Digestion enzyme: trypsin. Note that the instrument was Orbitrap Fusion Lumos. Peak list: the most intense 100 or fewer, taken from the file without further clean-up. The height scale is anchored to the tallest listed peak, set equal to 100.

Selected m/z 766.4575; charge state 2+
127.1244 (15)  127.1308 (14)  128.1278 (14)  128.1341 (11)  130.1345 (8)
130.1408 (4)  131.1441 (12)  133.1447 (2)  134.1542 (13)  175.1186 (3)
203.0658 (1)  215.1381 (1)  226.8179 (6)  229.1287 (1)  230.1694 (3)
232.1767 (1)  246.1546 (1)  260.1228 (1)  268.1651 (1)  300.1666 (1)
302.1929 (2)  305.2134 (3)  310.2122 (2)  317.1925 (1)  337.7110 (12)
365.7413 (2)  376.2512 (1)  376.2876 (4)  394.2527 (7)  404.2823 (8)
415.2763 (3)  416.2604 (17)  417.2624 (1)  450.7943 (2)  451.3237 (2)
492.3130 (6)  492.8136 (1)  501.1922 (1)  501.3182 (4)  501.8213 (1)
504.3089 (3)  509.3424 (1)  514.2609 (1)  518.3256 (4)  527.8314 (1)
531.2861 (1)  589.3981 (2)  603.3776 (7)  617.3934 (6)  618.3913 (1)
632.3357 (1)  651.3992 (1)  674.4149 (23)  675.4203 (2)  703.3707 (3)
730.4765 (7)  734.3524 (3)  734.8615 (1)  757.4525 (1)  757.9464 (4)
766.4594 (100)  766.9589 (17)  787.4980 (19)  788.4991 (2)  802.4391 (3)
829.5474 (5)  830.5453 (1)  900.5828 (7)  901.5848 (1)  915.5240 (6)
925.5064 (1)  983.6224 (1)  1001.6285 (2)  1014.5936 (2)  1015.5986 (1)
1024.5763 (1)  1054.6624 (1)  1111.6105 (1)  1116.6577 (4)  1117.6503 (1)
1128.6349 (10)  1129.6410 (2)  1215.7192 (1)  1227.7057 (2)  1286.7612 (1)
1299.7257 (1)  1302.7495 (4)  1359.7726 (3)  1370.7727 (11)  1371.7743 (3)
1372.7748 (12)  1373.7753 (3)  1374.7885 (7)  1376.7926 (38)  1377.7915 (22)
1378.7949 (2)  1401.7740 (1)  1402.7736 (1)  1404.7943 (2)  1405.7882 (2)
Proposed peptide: (+304.21)-VNVLVATDVAAR [0.99]
Mods: a TMTpro tag on the N-terminus; Theoretical neutral mass: 1530.9054 Da; Backbone bonds with an ion: 11 of 11; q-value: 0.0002; Order taken from the database: none
Fragment assignments:
- precursor++, 766.4594
- precursor++ isotope, 766.9589
- y4, 416.2604
- reporter ion, 127.1244
- reporter ion, 128.1278
- reporter ion, 127.1308
- reporter ion, 134.1542
- reporter ion, 131.1441
- reporter ion, 128.1341
- y11, 1128.6349
- reporter ion, 130.1345
- b1, 404.2823
- b6, 900.5828
- b4, 730.4765
- b3, 617.3934
- y9, 915.5240
- b5, 829.5474
- b2, 518.3256
- b8, 1116.6577
- reporter ion, 130.1408
- precursor-NH3++, 757.9464
- a1, 376.2876
- whole tag, 305.2134
- y7, 703.3707
- y8, 802.4391
- y1, 175.1186
- y10, 1014.5936
- reporter ion, 133.1447
- a3, 589.3981
- b7, 1001.6285
- y11 isotope, 1129.6410
- y3-NH3, 300.1666
- y3, 317.1925
- y6, 632.3357
- b6 isotope, 901.5848
- b10, 1286.7612
- b7-H2O, 983.6224
- precursor-H2O++, 757.4525
- y4 isotope, 417.2624
- y11-NH3, 1111.6105
- y10 isotope, 1015.5986
- y5, 531.2861
- b9, 1215.7192
- y2-NH3, 229.1287
- b3 isotope, 618.3913
- y5-NH3, 514.2609
- y2, 246.1546
- b5 isotope, 830.5453